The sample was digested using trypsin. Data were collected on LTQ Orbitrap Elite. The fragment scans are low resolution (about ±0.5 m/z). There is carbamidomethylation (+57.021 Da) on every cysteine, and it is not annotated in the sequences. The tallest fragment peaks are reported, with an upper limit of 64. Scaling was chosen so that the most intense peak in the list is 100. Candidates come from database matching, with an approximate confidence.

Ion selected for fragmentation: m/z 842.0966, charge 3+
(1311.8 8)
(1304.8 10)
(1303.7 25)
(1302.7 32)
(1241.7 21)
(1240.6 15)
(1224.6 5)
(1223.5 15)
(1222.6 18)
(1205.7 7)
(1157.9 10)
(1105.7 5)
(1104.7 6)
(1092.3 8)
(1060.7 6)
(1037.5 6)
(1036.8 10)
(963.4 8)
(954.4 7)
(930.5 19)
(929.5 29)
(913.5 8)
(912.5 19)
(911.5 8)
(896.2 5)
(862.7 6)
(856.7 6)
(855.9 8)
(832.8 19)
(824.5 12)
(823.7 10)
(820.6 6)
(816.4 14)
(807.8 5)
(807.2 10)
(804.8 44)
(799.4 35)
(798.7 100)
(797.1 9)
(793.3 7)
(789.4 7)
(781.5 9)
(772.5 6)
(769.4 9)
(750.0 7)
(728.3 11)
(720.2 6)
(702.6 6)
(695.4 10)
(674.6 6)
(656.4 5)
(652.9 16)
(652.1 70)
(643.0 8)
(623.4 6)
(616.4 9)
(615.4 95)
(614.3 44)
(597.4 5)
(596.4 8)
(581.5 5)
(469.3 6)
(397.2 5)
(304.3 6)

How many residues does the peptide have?
Peptide length = 22 residues.

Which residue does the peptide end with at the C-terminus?
R, arginine.

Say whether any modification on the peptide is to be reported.
No, nothing to report.

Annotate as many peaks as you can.
y2 +ER 304.3 | y9 1104.7 | y10 +T 1205.7 | y11 +P 1302.7 | y11²⁺ 652.1 | y13²⁺ +PV 750.0 | y14²⁺ +P 798.7 | y17²⁺ +QSN 963.4 | y18²⁺ +F 1036.8 | y20²⁺ +NQ 1157.9 | y21³⁺ +P 804.8 | b6 728.3 | b8 +SN 929.5 | b11 +PPV 1222.6 | y5-H2O 656.4 | y6-H2O 769.4 | b8-H2O 911.5 | b8-NH3 912.5 | b19-H2O²⁺ 1037.5 | b8-NH3+i 913.5 | b8+i 930.5 | b11+i 1223.5 | y11+i 1303.7

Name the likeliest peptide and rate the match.
  IPNQFQSNPPVPTDDSIKIEER - firm

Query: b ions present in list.
b6, b8 and b11.

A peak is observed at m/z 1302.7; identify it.
m/z 1302.7: y11, the last 11 residues (PTDDSIKIEER), charge 1+.

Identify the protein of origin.
Heme-binding protein 1 (GPRC5D, A0A8I3PNM0), residues 180 to 201 (other genes whose proteins hold it: 4).